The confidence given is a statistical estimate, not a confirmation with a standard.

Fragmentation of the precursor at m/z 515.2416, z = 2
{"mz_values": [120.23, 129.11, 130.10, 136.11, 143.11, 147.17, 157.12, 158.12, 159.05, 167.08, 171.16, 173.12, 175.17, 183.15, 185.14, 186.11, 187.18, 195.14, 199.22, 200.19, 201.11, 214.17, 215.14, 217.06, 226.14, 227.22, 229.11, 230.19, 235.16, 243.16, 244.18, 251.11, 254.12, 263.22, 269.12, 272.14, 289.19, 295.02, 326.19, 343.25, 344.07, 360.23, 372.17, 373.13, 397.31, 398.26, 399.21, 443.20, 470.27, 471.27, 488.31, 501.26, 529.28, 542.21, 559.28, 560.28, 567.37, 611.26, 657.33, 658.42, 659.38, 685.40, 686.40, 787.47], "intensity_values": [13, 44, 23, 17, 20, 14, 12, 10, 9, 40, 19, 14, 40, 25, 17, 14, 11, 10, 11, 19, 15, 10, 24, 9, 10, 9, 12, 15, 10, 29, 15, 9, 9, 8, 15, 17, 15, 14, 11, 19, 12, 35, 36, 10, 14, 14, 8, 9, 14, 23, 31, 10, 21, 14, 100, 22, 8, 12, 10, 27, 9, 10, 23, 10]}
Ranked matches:
  (-nh3)-QMEVAQANR	high
Molecular formula: C41H68N14O15S
Error: -2.2 ppm
Intensity explained: 42%
Bonds covered: 7 of 8
Protein match: Dynactin subunit 1 (Dctn1, O08788)
Protein's organism: Mus musculus
Precursor neutral mass: 1028.469 Da
Residues the ladder does not order: Q1-M2
Peak assignments: y5 559.28; y1 175.17; b3 372.17; y3 360.23; y4 488.31; b2 243.16; y6 658.42; a2 215.14; b4 471.27; y5 13C 560.28; y3-NH3 343.25; y2-NH3 272.14; y2 289.19; b5 542.21; y1-H2O 157.12; b2-NH3 226.14; b3 13C 373.13; y7 787.47; y6 13C 659.38

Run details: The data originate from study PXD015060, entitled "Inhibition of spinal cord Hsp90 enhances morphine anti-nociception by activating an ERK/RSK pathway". The sample analysed here came from Mus musculus. Sample details: material: spinal cord lysate; extract: SDS-PAGE gel slice, in-gel trypsin digest. Acquired on Orbitrap Fusion Lumos. Fragment masses are of low resolution, good to about 0.5 m/z.